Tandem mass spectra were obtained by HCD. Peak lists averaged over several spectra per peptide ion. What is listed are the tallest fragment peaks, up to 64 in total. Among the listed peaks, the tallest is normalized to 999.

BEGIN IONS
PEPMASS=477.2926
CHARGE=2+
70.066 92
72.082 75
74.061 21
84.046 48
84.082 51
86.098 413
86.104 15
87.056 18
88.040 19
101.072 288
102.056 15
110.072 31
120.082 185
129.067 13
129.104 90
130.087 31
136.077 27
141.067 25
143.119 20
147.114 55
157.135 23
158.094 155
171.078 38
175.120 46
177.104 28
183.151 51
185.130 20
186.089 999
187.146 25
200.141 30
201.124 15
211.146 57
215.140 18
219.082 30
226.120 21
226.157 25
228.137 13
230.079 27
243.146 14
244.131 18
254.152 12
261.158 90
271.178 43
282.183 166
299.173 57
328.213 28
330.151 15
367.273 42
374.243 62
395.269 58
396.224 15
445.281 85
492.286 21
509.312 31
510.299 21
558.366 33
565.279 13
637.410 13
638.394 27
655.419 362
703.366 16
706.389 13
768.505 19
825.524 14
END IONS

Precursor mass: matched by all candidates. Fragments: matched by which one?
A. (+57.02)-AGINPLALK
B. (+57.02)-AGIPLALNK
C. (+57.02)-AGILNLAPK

(B)
Matched b and y ions stand at 8 for A, 14 for B and 8 for C.

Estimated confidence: secure, 99%
Interpreted peaks:
- 186.089: b_2
- 86.098: imm. L/I
- 655.419: y_6
- 101.072: a_1
- 282.183: int. PLA
- 158.094: a_2
- 70.066: imm. P
- 261.158: y_2
- 129.104: y_1-H2O
- 445.281: y_4
- 374.243: y_3
- 395.269: int. IPLA
- 299.173: b_3
- 211.146: int. IP
- 147.114: y_1
- 183.151: int. IP-CO
- 84.082: imm. K-NH3
- 271.178: a_3
- 558.366: y_5
- 509.312: b_5
- 130.087: y_1-NH3
- 200.141: int. LN-CO
- 328.213: y_6++
- 638.394: y_6-NH3
- 157.135: int. LA-CO
- 185.130: int. LA
- 768.505: y_7
- 87.056: imm. N
- 244.131: y_2-NH3
- 396.224: b_4
- 243.146: y_2-H2O
- 825.524: y_8
- 228.137: int. LN
- 129.067: b_1